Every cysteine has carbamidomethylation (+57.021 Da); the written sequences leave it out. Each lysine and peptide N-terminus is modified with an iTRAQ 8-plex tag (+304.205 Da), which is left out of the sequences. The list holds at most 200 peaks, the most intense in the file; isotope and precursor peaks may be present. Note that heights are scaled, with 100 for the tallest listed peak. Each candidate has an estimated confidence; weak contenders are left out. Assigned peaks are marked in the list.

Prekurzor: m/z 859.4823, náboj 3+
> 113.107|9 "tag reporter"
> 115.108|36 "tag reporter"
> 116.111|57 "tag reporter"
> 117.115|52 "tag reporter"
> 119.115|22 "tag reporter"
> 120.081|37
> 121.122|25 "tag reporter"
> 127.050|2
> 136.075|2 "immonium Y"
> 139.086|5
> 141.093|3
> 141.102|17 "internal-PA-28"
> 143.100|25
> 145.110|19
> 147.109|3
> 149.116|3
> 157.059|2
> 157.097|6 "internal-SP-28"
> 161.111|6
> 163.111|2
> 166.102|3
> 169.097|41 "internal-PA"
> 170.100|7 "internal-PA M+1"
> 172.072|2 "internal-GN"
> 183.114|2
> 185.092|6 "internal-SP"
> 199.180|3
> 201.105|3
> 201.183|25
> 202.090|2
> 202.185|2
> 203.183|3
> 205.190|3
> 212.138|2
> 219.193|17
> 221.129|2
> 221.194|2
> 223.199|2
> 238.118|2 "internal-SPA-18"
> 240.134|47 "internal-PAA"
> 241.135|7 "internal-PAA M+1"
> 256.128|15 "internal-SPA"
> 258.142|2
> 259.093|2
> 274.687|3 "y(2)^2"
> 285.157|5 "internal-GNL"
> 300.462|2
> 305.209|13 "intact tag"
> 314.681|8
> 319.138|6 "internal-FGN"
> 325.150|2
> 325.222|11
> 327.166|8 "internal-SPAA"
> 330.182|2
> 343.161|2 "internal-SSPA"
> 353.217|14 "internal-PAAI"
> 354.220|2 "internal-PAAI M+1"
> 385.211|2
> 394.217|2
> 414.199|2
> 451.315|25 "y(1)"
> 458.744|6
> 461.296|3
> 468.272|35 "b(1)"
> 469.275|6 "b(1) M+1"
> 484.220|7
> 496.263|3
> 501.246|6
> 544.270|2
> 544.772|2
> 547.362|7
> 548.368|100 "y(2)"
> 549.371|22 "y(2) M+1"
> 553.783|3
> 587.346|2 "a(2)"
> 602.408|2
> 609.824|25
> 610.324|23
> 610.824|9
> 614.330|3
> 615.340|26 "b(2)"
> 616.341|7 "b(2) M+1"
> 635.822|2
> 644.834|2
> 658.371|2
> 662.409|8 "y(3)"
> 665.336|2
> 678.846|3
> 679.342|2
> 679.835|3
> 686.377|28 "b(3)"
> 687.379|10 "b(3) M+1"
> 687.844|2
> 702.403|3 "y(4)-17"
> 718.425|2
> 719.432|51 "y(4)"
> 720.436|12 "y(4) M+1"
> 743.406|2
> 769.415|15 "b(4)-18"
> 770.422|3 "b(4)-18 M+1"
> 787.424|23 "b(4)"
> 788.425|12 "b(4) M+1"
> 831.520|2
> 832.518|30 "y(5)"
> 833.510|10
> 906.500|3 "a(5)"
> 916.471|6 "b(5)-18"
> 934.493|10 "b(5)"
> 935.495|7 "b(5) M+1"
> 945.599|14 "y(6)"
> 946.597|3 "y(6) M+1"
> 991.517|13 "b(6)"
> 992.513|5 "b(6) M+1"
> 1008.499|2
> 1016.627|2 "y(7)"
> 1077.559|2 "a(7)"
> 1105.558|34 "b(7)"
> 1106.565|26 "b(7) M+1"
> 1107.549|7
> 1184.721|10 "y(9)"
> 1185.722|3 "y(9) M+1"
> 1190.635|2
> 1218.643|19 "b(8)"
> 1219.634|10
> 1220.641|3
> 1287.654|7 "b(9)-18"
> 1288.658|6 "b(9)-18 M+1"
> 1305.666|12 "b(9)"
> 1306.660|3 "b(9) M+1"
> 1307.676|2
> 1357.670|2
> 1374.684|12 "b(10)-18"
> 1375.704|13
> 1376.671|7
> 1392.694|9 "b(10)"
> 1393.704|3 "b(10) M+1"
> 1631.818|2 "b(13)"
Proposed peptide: YFATFGNLSSPAAIIGNPK [99%]
PTMs: only the fixed ones | Error: -0.4 ppm | Cleavages seen: 17 of 18 | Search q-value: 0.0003 | Species: Ctenopharyngodon idella | Precursor neutral mass: 2575.425 Da

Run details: Proteins were proteolysed with trypsin. Note that the instrument was Q Exactive.